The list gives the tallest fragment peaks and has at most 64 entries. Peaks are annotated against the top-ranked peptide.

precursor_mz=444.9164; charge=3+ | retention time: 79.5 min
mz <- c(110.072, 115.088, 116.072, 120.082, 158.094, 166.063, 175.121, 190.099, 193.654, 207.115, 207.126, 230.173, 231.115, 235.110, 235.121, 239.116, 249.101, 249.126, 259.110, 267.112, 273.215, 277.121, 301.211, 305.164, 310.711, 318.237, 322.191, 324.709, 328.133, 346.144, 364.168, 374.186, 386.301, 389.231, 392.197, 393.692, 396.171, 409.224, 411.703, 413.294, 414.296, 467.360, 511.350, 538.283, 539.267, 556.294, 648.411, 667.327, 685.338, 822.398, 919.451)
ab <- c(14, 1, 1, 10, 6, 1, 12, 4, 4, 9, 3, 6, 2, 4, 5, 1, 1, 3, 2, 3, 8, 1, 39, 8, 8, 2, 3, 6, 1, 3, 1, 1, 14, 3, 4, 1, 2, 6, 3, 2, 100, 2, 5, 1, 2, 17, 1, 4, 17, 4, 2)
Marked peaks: y1 (175.121); y2 (322.191); y3 (409.224); y4 (556.294); y5 (685.338); y6 (822.398); y6^2 (411.703); y7 (919.451); b1 (301.211); b2 (414.296); b3 (511.350); b4 (648.411); b4^2 (324.709); b5^2 (389.231); y1-NH3 (158.094); y2-NH3 (305.164); y3-NH3 (392.197); y4-H2O (538.283); y4-NH3 (539.267); y5-H2O (667.327); a1 (273.215); a2 (386.301); int FS-CO (207.115); int PH-CO (207.126); int FS (235.110); int PH (235.121); int HE-CO (239.116); int HE-H2O (249.101); int EF-CO (249.126); int EF-H2O (259.110); int HE (267.112); int EF (277.121); int PHE (364.168); imm(H) (110.072); imm(F) (120.082); tag ion (230.173)
Interpretation: [+229.1629]-AIPHEFSFR
Certainty: 0.99
Calculated mass: 1331.7189 Da | Mass error: +6.3 ppm | Protein's organism: Desulfitobacterium hafniense | Observed mass: 1331.727 Da

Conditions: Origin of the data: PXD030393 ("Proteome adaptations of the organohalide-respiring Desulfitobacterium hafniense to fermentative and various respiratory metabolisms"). The sample was prepared from Desulfitobacterium hafniense DCB-2. Sample conditions: strain: DCB-2; material: cells; extract: OFF-Gel peptide fraction; fraction: 09. Peptides were generated by digestion with trypsin. Run on Orbitrap Fusion Lumos, fragmented with HCD.